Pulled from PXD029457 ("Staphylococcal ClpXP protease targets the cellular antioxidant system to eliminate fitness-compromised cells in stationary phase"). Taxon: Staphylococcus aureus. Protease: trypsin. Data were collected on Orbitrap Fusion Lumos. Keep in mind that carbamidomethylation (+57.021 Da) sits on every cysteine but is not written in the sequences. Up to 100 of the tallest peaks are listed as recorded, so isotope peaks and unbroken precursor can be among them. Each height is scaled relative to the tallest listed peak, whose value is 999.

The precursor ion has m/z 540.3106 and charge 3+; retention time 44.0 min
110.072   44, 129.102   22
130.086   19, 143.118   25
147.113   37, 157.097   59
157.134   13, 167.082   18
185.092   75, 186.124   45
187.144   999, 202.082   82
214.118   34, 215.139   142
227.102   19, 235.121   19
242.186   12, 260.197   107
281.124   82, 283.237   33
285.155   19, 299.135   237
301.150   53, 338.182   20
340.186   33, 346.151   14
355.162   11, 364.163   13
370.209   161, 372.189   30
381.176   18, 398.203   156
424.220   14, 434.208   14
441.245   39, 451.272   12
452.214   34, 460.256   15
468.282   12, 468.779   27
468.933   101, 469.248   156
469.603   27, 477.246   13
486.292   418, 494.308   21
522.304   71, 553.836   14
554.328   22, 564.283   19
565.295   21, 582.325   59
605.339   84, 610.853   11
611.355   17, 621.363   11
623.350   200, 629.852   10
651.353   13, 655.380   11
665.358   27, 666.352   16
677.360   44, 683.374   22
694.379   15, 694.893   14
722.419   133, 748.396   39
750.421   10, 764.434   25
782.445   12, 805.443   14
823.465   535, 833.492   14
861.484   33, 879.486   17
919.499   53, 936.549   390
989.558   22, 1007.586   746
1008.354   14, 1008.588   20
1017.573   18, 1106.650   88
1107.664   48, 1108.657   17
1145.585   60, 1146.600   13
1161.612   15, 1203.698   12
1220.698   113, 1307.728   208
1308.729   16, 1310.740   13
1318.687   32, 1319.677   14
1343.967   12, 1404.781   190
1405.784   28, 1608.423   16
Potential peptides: {"KPENVVPPKKEEPK": "very weak, 35%", "another sequence or form": "moderate, 65%"}
Assignments: 147.113 is y1, 469.248 is b4, 235.121 is b4²⁺, 764.434 is b7, 861.484 is b8, 989.558 is b9, 129.102 is y1-H2O, 130.086 is y1-NH3, 452.214 is b4-NH3, 486.292 is b9-H2O²⁺, 441.245 is a4, 833.492 is a8